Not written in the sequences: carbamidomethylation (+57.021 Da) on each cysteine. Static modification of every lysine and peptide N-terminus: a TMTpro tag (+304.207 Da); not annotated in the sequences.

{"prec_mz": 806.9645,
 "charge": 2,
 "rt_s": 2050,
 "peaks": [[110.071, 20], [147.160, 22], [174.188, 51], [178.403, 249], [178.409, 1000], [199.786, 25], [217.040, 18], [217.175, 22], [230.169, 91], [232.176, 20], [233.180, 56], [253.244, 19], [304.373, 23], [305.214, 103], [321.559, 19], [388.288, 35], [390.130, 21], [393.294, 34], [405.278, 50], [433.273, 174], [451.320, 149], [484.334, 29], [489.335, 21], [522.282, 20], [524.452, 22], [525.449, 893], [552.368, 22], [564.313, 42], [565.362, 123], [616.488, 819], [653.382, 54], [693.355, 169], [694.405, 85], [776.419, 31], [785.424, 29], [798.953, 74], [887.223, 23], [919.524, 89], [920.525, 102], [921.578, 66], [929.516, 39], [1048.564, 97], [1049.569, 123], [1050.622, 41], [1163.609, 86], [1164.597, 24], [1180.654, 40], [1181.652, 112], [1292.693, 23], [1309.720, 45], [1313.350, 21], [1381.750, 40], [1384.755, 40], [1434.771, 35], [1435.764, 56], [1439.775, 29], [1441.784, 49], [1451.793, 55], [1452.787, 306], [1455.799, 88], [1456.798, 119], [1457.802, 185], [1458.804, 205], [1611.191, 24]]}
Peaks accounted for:
  305.214 intact tag
  405.278 a1
  433.273 b1
  451.320 y1
  564.313 b2
  565.362 y2
  693.355 b3
  694.405 y3
  919.524 b5
  920.525 b5 13C
  1048.564 b6
  1049.569 b6 13C
  1180.654 y7
Best match: QMELLENK
Confidence in the match: almost certain, 99%
Chemical formula: C58[13C]14H123N13[15N]4O21S; Precursor error: -0.4 ppm; Share of listed intensity explained: 20%; Bonds covered: 6 of 7; Protein: Protein HTATIP2 (HTATIP2, Q9BUP3); Location: 221-228; Protein's organism: Homo sapiens; Observed mass: 1611.914 Da

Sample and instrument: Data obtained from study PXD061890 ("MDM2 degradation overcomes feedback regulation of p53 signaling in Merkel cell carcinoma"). The material is from Homo sapiens. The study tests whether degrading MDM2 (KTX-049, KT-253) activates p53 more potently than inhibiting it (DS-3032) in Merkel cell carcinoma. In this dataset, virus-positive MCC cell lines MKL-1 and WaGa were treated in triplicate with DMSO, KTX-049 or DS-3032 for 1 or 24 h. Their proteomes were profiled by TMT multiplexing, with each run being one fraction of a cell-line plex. Protein digestion was performed with trypsin. The instrument was Orbitrap Fusion Lumos, and the fragmentation method was HCD.